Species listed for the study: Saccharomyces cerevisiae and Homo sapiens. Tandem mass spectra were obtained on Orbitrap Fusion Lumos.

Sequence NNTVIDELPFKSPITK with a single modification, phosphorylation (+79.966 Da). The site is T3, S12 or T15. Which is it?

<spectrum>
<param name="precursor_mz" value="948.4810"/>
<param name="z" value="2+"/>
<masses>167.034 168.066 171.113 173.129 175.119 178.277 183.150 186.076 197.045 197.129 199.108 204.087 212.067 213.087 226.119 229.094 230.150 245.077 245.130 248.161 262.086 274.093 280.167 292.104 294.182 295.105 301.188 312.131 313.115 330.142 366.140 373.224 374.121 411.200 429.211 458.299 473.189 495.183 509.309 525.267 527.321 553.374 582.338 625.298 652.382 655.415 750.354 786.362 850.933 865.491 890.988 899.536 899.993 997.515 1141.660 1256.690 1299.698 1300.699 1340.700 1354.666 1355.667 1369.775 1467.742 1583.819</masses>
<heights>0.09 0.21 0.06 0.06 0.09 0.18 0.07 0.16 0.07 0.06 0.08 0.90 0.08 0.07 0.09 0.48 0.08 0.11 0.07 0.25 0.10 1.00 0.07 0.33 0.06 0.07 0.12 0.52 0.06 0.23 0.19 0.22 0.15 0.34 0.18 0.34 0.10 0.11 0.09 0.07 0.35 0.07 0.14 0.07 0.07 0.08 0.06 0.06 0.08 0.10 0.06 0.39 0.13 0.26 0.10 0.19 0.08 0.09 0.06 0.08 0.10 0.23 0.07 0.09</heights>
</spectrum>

The peptide is NNTVIDELPFKS[Phospho]PITK; the site is S12. y2 at 248.161 and y4 at 458.299 can be matched with the modification on S12, but not with it on T15. There is a fit between b3 at 330.142, b4 at 429.211 and y8 at 997.515 and S12, and none between b3 at 330.142, b4 at 429.211 and y8 at 997.515 and T3.

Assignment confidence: 99%
Interpreted peaks:
| m/z | ion |
|---|---|
| 248.161 | y2 |
| 458.299 | y4 |
| 625.298 | y5 |
| 997.515 | y8 |
| 1354.666 | y11 |
| 1467.742 | y12 |
| 229.094 | b2 |
| 330.142 | b3 |
| 429.211 | b4 |
| 786.362 | b7 |
| 230.150 | y2-H2O |
| 527.321 | y5-H3PO4 |
| 655.415 | y6-H3PO4 |
| 899.536 | y8-H3PO4 |
| 1141.660 | y10-H3PO4 |
| 1256.690 | y11-H3PO4 |
| 1369.775 | y12-H3PO4 |
| 212.067 | b2-NH3 |
| 312.131 | b3-H2O |
| 313.115 | b3-NH3 |
| 411.200 | b4-H2O |
| 525.267 | b5-NH3 |
| 1340.700 | b12-H3PO4 |
| 245.077 | int(DE) |
| 245.130 | int(PF) |
| 373.224 | int(PFK) |
| 750.354 | int(PFKS[Phospho]PI) |
| 1355.667 | y11 isotope |